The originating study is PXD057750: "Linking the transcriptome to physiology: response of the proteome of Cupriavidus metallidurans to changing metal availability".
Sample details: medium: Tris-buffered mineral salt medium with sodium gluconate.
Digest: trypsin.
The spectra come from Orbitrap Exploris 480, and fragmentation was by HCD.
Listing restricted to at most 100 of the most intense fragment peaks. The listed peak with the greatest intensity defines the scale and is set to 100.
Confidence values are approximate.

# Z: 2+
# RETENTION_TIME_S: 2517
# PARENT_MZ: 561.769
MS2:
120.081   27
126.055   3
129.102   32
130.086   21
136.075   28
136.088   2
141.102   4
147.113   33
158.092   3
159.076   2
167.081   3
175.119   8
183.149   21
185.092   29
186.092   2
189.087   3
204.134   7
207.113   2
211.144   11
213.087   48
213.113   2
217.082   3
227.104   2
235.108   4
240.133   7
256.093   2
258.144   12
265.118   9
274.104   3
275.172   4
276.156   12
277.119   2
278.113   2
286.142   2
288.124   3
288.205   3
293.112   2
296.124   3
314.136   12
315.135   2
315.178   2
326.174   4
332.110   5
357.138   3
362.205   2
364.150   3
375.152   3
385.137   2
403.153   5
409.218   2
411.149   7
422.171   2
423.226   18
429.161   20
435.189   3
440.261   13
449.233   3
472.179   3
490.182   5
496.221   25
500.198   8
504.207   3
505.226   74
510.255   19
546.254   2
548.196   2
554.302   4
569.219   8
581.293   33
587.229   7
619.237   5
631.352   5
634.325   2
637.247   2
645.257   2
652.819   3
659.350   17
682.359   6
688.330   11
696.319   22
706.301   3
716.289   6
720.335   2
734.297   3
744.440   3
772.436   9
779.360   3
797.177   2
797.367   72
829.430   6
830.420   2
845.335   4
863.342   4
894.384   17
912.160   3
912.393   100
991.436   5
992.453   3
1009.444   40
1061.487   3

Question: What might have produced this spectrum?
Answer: LPDTDASFEK (prob. 99%)

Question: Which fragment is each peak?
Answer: 120.081 (imm F) | 129.102 (y(1)-H2O) | 130.086 (y(1)-NH3) | 147.113 (y(1)) | 159.076 (internal-AS) | 183.149 (a(2)) | 185.092 (internal-PD-CO) | 189.087 (internal-DT-CO) | 207.113 (internal-SF-CO) | 211.144 (b(2)) | 213.087 (internal-PD) | 217.082 (internal-DT) | 235.108 (internal-SF) | 256.093 (internal-DAS-H2O) | 258.144 (y(2)-H2O) | 274.104 (internal-DAS) | 276.156 (y(2)) | 277.119 (internal-FE) | 296.124 (internal-PDT-H2O) | 314.136 (internal-PDT) | 326.174 (b(3)) | 332.110 (internal-DTD) | 364.150 (internal-SFE) | 375.152 (internal-TDAS) | 423.226 (y(3)) | 429.161 (internal-PDTD) | 435.189 (internal-ASFE) | 496.221 (y(9)-H2O++) | 500.198 (internal-PDTDA) | 505.226 (y(9)++) | 510.255 (y(4)) | 581.293 (y(5)) | 587.229 (internal-PDTDAS) | 696.319 (y(6)) | 779.360 (y(7)-H2O) | 797.367 (y(7)) | 894.384 (y(8)-H2O) | 912.393 (y(8)) | 991.436 (y(9)-H2O) | 1009.444 (y(9))

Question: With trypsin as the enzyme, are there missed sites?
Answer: It has none.